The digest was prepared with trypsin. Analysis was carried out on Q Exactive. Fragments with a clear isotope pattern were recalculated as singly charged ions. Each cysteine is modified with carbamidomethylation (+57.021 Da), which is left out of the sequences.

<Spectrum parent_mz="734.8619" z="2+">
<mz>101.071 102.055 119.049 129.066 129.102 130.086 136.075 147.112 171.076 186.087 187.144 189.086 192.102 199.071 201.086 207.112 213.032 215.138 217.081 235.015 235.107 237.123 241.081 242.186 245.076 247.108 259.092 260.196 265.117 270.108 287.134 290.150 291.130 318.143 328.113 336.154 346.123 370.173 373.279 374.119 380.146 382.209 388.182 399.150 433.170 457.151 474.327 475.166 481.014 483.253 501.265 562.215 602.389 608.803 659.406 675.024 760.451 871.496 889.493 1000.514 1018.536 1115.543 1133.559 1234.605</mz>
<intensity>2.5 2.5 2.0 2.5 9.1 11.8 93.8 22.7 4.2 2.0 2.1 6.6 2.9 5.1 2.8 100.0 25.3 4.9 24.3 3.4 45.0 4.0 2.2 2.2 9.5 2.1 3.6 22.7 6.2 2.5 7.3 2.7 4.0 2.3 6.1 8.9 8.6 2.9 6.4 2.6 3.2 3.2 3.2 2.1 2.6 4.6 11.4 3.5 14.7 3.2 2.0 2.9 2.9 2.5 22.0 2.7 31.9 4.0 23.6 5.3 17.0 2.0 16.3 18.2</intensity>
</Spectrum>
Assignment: AYTDEETGQTILK
Confidence: 0.99
Elemental formula: C63H101N15O25; Monoisotopic mass: 1467.7093 Da; Matched intensity: 86%; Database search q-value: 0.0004; Order taken from the database: A1-Y2
Interpreted peaks: Q immonium (101.07), E immonium (102.06), y1-H2O (129.10), y1-NH3 (130.09), Y immonium (136.08), y1 (147.11), internal-GQ (186.09), internal-TI-CO (187.14), internal-TD-CO (189.09), internal-TD-H2O (199.07), a2 (207.11), internal-TI (215.14), internal-TD (217.08), b2 (235.11), internal-YT-CO (237.12), internal-EE-H2O (241.08), y2-H2O (242.19), internal-DE (245.08), internal-YT-H2O (247.11), internal-EE (259.09), y2 (260.20), internal-YT (265.12), internal-TGQ (287.13), b3-H2O (318.14), internal-TDE-H2O (328.11), b3 (336.15), internal-TDE (346.12), y3 (373.28), internal-DEE (374.12), internal-YTD (380.15), internal-TGQT (388.18), b4-H2O (433.17), y4 (474.33), internal-TDEE (475.17), b5-H2O (562.22), y5 (602.39), y11-H2O^2 (608.80), y6 (659.41), y7 (760.45), y8 (889.49), y9 (1018.54), y10-H2O (1115.54), y10 (1133.56), y11 (1234.61)